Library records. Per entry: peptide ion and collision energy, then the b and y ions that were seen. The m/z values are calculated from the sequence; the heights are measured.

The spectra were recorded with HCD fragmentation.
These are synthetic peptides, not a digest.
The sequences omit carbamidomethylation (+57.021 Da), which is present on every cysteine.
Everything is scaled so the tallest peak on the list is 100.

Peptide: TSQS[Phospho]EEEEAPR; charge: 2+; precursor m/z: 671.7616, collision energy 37
picco 175.119: 16 (y1)
picco 189.087: 2 (b2)
picco 272.172: 61 (y2)
picco 343.209: 67 (y3)
picco 472.251: 59 (y4)
picco 601.294: 81 (y5)
picco 730.337: 100 (y6)
picco 859.379: 87 (y7)

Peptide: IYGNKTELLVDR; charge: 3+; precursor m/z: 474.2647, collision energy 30
picco 175.119: 23 (y1)
picco 195.111: 3 (y3++)
picco 277.155: 8 (b2)
picco 290.146: 10 (y2)
picco 389.214: 24 (y3)
picco 487.287: 30 (y8++)
picco 502.298: 24 (y4)
picco 544.309: 9 (y9++)
picco 572.820: 54 (y10++)
picco 615.382: 24 (y5)
picco 654.351: 100 (y11++)
picco 744.425: 30 (y6)
picco 806.404: 8 (b7)
picco 845.473: 54 (y7)
picco 919.488: 7 (b8)
picco 973.568: 5 (y8)

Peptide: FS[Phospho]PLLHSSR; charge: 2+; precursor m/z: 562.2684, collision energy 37
picco 175.119: 14 (y1)
picco 243.625: 12 (y4++)
picco 262.151: 7 (y2)
picco 300.167: 14 (y5++)
picco 315.074: 3 (b2)
picco 349.183: 39 (y3)
picco 356.709: 4 (y6++)
picco 405.235: 15 (y7++)
picco 486.242: 100 (y4)
picco 599.326: 88 (y5)
picco 712.410: 48 (y6)
picco 809.463: 23 (y7)

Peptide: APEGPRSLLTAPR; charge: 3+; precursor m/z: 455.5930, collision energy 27
picco 169.097: 11 (b2)
picco 175.119: 5 (y1)
picco 272.172: 5 (y2)
picco 298.140: 3 (b3)
picco 343.209: 5 (y3)
picco 404.719: 2 (b8++)
picco 444.257: 20 (y4)
picco 461.261: 2 (b9++)
picco 505.809: 11 (y9++)
picco 534.320: 64 (y10++)
picco 557.341: 8 (y5)
picco 598.841: 100 (y11++)
picco 647.367: 44 (y12++)
picco 808.431: 3 (b8)

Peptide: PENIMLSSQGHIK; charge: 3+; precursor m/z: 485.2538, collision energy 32
picco 147.113: 14 (y1)
picco 227.103: 18 (b2)
picco 260.197: 11 (y2)
picco 291.672: 1 (y5++)
picco 335.188: 8 (y6++)
picco 341.146: 69 (b3)
picco 378.704: 10 (y7++)
picco 397.256: 12 (y3)
picco 435.246: 1 (y8++)
picco 454.230: 100 (b4)
picco 454.277: 17 (y4)
picco 582.336: 20 (y5)
picco 585.270: 57 (b5)
picco 669.368: 54 (y6)
picco 698.354: 10 (b6)
picco 756.400: 98 (y7)
picco 869.484: 30 (y8)
picco 1000.524: 8 (y9)

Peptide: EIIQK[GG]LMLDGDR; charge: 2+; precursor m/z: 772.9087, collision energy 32
picco 175.119: 20 (y1)
picco 243.134: 41 (b2)
picco 347.167: 49 (y3)
picco 462.194: 32 (y4)
picco 531.274: 5 (y8++)
picco 575.278: 39 (y5)
picco 595.303: 13 (y9++)
picco 651.845: 17 (y10++)
picco 706.319: 76 (y6)
picco 708.387: 4 (y11++)
picco 726.414: 6 (b5)
picco 819.403: 100 (y7)
picco 839.499: 5 (b6)
picco 1061.541: 78 (y8)
picco 1189.599: 45 (y9)
picco 1302.683: 37 (y10)

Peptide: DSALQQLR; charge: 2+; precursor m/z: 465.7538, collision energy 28
picco 175.119: 11 (y1)
picco 203.066: 17 (b2)
picco 272.664: 4 (y4++)
picco 274.103: 31 (b3)
picco 288.203: 11 (y2)
picco 329.206: 12 (y5++)
picco 364.724: 5 (y6++)
picco 387.187: 6 (b4)
picco 408.240: 2 (y7++)
picco 416.262: 31 (y3)
picco 515.246: 1 (b5)
picco 544.320: 100 (y4)
picco 643.305: 1 (b6)
picco 657.404: 59 (y5)
picco 728.441: 37 (y6)

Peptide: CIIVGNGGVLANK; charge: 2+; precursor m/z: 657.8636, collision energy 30
picco 147.113: 6 (y1)
picco 261.156: 9 (y2)
picco 274.122: 100 (b2)
picco 332.193: 11 (y3)
picco 387.206: 47 (b3)
picco 445.277: 15 (y4)
picco 486.274: 5 (b4)
picco 543.296: 2 (b5)
picco 544.345: 2 (y5)
picco 601.367: 3 (y6)
picco 658.388: 35 (y7)
picco 772.431: 8 (y8)
picco 829.453: 57 (y9)
picco 870.450: 1 (b9)
picco 928.521: 45 (y10)
picco 1041.605: 39 (y11)

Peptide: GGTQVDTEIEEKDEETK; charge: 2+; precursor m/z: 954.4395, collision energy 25
picco 147.113: 9 (y1)
picco 216.098: 7 (b3)
picco 248.160: 40 (y2)
picco 344.156: 18 (b4)
picco 377.203: 10 (y3)
picco 443.225: 32 (b5)
picco 506.246: 31 (y4)
picco 558.252: 24 (b6)
picco 621.273: 12 (y5)
picco 659.299: 13 (b7)
picco 675.817: 4 (y11++)
picco 733.331: 9 (y12++)
picco 749.368: 26 (y6)
picco 782.865: 21 (y13++)
picco 788.342: 16 (b8)
picco 846.894: 28 (y14++)
picco 878.410: 26 (y7)
picco 881.387: 12 (b16++)
picco 897.418: 18 (y15++)
picco 901.426: 10 (b9)
picco 1007.453: 44 (y8)
picco 1030.469: 10 (b10)
picco 1120.537: 37 (y9)
picco 1159.511: 10 (b11)
picco 1249.579: 25 (y10)
picco 1350.627: 47 (y11)
picco 1402.633: 24 (b13)
picco 1465.654: 100 (y12)
picco 1531.676: 10 (b14)
picco 1564.722: 34 (y13)
picco 1660.718: 32 (b15)
picco 1761.766: 9 (b16)

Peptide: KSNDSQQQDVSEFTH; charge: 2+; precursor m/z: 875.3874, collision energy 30
picco 156.077: 100 (y1)
picco 216.134: 3 (b2)
picco 257.124: 49 (y2)
picco 330.177: 3 (b3)
picco 404.193: 23 (y3)
picco 445.204: 20 (b4)
picco 516.223: 6 (b9++)
picco 532.236: 4 (b5)
picco 533.235: 10 (y4)
picco 565.757: 3 (b10++)
picco 609.273: 4 (b11++)
picco 620.267: 28 (y5)
picco 660.295: 9 (b6)
picco 673.795: 1 (b12++)
picco 719.336: 15 (y6)
picco 788.353: 9 (b7)
picco 797.853: 3 (b14++)
picco 834.363: 15 (y7)
picco 916.412: 8 (b8)
picco 962.421: 8 (y8)
picco 1031.439: 17 (b9)
picco 1090.480: 6 (y9)
picco 1130.507: 12 (b10)
picco 1217.539: 4 (b11)
picco 1218.539: 4 (y10)
picco 1305.571: 7 (y11)
picco 1346.582: 7 (b12)
picco 1493.650: 3 (b13)
picco 1594.698: 2 (b14)